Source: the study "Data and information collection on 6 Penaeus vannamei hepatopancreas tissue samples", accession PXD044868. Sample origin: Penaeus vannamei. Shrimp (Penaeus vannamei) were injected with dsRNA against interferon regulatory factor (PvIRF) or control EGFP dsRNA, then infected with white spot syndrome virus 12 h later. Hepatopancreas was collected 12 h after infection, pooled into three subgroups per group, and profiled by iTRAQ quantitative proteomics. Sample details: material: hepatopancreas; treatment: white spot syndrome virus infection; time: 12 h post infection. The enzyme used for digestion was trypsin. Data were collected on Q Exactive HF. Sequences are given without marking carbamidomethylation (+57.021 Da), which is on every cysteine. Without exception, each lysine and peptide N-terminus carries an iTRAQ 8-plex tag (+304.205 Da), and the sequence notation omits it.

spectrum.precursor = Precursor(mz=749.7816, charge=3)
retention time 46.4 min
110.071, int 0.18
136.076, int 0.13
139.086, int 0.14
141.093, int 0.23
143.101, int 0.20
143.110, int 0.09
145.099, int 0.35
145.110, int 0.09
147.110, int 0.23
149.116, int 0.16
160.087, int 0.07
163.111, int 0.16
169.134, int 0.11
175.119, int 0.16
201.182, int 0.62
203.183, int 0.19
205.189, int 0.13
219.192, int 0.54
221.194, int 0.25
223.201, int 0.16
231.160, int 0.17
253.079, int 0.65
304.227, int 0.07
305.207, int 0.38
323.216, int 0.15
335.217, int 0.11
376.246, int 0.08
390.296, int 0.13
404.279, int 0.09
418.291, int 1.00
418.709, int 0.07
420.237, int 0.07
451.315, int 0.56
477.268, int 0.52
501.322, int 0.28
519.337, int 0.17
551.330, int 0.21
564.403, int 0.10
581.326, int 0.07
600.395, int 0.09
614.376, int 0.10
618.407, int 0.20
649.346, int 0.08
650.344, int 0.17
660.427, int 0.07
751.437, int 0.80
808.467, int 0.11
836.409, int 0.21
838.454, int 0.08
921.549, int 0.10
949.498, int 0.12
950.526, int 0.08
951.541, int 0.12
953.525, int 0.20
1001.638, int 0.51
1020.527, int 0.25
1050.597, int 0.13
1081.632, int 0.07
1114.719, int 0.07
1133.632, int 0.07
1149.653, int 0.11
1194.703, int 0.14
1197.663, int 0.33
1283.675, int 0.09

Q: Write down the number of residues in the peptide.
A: 14 amino acid residues.

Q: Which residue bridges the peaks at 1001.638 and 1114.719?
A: gap=113.081; residue=leucine or isoleucine (L/I); residue mass=113.084

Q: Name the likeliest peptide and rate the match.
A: ICEEIAIIPSKPLR
Assignment confidence: 99%

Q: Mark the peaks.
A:
b1: 418.291
y6: 1001.638
y6(2+): 501.322
b6: 1020.527
b4: 836.409
y1: 175.119
a1: 390.296
b5: 949.498
y7: 1114.719